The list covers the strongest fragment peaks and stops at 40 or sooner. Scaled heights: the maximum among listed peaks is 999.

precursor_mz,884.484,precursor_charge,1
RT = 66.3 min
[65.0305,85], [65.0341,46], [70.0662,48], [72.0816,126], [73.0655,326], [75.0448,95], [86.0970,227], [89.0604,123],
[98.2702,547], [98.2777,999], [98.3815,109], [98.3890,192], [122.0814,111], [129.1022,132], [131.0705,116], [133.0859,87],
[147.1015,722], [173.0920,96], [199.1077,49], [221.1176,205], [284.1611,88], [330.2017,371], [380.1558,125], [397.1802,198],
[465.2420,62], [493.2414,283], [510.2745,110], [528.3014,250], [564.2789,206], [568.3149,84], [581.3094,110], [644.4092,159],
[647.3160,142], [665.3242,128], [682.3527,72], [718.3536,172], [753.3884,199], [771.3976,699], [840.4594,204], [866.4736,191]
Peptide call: [-17.0265]-QERLATAL
ID confidence: 0.99
PTMs: cyclisation to pyroglutamate on the N-terminus; Calculated monoisotopic mass: 883.4763 Da; Matched intensity: 23%; Backbone bonds with an ion: 6 of 7; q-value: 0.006; Order taken from the database: Q1-E2
Matched peaks: L/I immonium 86.0970; b3 397.1802; b4-NH3 493.2414; b4 510.2745; b5-NH3 564.2789; b5 581.3094; y6 644.4092; b6-NH3 665.3242; b6 682.3527; b7 753.3884; precursor-H2O 866.4736

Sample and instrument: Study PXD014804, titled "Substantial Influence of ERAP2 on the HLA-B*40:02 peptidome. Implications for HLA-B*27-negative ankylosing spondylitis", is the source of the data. organism=Homo sapiens. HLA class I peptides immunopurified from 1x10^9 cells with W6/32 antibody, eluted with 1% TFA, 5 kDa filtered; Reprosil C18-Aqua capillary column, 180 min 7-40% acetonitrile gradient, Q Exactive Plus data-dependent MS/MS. The experiment did not involve protease digestion of the sample. The spectra were recorded with HCD fragmentation.